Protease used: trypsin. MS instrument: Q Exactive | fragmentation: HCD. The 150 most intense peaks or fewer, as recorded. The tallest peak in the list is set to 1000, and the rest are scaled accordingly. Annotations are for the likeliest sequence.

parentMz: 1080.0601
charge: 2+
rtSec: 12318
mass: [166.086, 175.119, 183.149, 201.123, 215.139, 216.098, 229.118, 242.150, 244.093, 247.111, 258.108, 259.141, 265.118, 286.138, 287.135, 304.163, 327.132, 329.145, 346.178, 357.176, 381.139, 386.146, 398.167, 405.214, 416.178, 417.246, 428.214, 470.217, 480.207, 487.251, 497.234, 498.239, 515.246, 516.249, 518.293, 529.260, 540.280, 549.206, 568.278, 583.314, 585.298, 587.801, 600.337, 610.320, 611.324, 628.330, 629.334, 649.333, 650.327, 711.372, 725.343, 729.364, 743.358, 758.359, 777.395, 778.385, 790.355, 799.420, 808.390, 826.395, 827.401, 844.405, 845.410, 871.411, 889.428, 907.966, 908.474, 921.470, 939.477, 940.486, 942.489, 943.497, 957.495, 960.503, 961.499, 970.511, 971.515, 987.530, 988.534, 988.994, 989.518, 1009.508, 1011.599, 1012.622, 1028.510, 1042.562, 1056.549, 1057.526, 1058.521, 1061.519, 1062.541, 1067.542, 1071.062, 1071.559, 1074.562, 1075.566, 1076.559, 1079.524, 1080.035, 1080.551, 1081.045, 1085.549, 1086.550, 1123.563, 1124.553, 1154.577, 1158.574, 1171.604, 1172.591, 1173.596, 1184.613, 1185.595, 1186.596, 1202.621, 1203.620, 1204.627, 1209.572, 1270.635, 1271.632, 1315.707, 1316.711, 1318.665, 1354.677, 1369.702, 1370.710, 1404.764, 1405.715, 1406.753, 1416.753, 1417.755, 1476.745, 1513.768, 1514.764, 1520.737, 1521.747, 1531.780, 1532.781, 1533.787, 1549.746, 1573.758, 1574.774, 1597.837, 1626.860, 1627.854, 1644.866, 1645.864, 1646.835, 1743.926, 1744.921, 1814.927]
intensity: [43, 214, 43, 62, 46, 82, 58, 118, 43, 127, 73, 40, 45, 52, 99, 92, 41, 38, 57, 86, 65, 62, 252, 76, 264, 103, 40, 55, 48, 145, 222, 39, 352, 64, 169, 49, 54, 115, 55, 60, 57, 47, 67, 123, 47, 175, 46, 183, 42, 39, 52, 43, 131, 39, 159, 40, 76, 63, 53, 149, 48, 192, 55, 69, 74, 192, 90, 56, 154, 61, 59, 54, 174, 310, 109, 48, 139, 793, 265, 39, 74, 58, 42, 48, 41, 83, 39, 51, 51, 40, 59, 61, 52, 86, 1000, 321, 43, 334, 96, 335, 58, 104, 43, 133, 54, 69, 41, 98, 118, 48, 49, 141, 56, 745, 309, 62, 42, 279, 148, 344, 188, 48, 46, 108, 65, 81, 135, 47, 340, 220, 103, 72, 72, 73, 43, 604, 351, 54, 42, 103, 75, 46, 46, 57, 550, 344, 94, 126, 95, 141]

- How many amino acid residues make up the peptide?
  20 residues in total.

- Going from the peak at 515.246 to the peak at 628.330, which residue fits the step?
  The spacing of 113.084 matches leucine or isoleucine (L/I), whose residue mass is 113.084.

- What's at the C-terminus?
  Arginine (R)

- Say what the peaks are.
  y9 1074.562 | y8 987.530 | y10 1202.621 | y13 1531.780 | y14 1644.866 | b6 515.246 | y13+i 1532.781 | y14+i 1645.864 | y11 1315.707 | y12 1416.753 | y9+i 1075.566 | y10+i 1203.620 | y8+i 988.534 | b5 416.178 | b5-H2O 398.167 | b6-H2O 497.234 | y12+i 1417.755 | y1 175.119 | b9 844.405 | y11+i 1316.711 | y5 649.333 | b7 628.330 | b10 957.495 | y4 518.293 | y6 777.395 | b10-H2O 939.477 | b9-H2O 826.395 | a6 487.251 | y10-NH3 1185.595 | b8 743.358 | y15 1743.926 | b7-H2O 610.320 | b12 1172.591 | LQ internal 242.150 | b11 1085.549 | y3 417.246 | b4 287.135 | y15+i 1744.921 | y2 304.163 | GAEV internal 357.176 | b3 216.098 | GAE internal 258.108 | y13-H2O+i 1514.764 | y13-H2O 1513.768 | b12-H2O 1154.577 | a7 600.337 | b6+i 516.249 | EV-CO internal 201.123 | y10+2i 1204.627 | b10-H2O+i 940.486 | b11-H2O 1067.542 | EV internal 229.118 | y14-H2O+i 1627.854 | MTL internal 346.178 | y10-NH3+i 1186.596 | b9+i 845.410 | y13+2i 1533.787 | b8-H2O 725.343 | y9-NH3 1057.526 | y9-NH3+i 1058.521 | y10-H2O 1184.613 | b12+i 1173.596 | y8-NH3 970.511 | b9-H2O+i 827.401 | b7-H2O+i 611.324 | TL internal 215.139 | b7+i 629.334 | y14-H2O 1626.860 | b11+i 1086.550 | a4 259.141 | y9-H2O 1056.549 | b6-H2O+i 498.239 | AGAE internal 329.145

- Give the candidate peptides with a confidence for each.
  SAGAEVLDTLQSPIQMTLER - 99%

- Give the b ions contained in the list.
  b3, b4, b5, b6, b7, b8, b9, b10, b11 and b12.

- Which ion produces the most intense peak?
  mz=1074.562; ion=y9; description=the last 9 residues (SPIQMTLER), charge 1+